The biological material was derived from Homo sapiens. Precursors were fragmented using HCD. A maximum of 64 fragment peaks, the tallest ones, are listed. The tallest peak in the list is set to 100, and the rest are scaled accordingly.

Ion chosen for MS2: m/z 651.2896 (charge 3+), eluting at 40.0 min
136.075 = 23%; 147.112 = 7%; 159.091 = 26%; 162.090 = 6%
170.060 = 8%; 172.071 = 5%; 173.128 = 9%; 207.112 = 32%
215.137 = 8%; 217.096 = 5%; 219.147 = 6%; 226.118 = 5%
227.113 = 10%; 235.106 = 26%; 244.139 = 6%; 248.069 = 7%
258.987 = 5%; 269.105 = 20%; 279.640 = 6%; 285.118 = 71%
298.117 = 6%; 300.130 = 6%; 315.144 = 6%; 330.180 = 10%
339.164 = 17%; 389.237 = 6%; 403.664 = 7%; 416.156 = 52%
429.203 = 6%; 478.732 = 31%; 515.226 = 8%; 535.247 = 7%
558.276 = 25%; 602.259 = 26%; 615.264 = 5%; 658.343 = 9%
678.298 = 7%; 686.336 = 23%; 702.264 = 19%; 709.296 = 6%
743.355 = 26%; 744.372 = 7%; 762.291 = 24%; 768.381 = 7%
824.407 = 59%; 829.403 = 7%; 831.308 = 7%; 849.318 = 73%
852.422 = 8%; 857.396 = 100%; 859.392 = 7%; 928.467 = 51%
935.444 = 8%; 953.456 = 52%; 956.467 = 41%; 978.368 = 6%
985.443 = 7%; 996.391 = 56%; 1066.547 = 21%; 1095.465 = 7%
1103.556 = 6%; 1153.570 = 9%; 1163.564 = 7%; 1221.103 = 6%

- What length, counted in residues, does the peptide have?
  Length: 16 residues.

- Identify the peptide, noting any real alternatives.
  {"SRWQQGNVFSC[Carbamidomethyl]SVMHE": 0.99}

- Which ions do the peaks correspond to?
  857.396: b_7
849.318: y_7
285.118: y_2
996.391: y_8
416.156: y_3
928.467: a_8
956.467: b_8
207.112: int(FS-CO)
478.732: b_8++
602.259: y_5
235.106: int(FS)
743.355: b_6
159.091: immonium W
558.276: b_4
762.291: y_6
686.336: b_5
269.105: int(MH)
227.113: b_2-NH3
658.343: a_5
515.226: y_4
829.403: a_7
1095.465: y_9
831.308: y_7-H2O
248.069: int(SC[Carbamidomethyl])
978.368: y_8-H2O
315.144: int(WQ)
300.130: int(QGN)
279.640: b_4++
244.139: b_2
429.203: b_7++
172.071: int(GN)
217.096: int(FS-H2O)

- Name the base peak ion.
  m/z 857.396, ion b_7, the first 7 residues (SRWQQGN), charge 1+.